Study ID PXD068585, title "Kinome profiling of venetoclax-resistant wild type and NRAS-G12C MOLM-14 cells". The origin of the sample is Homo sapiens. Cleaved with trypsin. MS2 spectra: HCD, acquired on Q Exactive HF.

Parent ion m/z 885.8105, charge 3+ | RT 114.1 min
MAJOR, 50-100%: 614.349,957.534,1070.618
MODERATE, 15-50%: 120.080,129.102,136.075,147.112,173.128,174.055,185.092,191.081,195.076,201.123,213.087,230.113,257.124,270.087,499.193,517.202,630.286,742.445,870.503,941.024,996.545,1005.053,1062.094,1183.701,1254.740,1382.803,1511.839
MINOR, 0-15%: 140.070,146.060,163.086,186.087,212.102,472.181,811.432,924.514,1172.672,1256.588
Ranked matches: {"QTW(+3.99)NLQGQALEQAIISQKPQLEK": "90%"}
Modified residues: oxidation to kynurenine on W3
Share of listed intensity explained: 72%
Backbone bonds with an ion: 13 of 22
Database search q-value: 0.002
From protein: Tyrosine-protein kinase SYK (SYK, P43405)
Location: 134-156
Neutral mass: 2654.410 Da
Fragment annotation: y5 (614.349); y9 (1070.618); y8 (957.534); y10 (1183.701); y11 (1254.740); b5-NH3 (630.286); y17++ (941.024); y1-H2O (129.102); y18-NH3++ (996.545); y6 (742.445); y13 (1511.839); y1 (147.112); b2 (230.113); b4-NH3 (517.202); y18++ (1005.053); b2-NH3 (213.087); internal-GQA (257.124); y12 (1382.803); internal-IS (201.123); y7 (870.503); internal-IS-CO (173.128); b2-H2O (212.102); internal-QG (186.087); b11-NH3 (1256.588)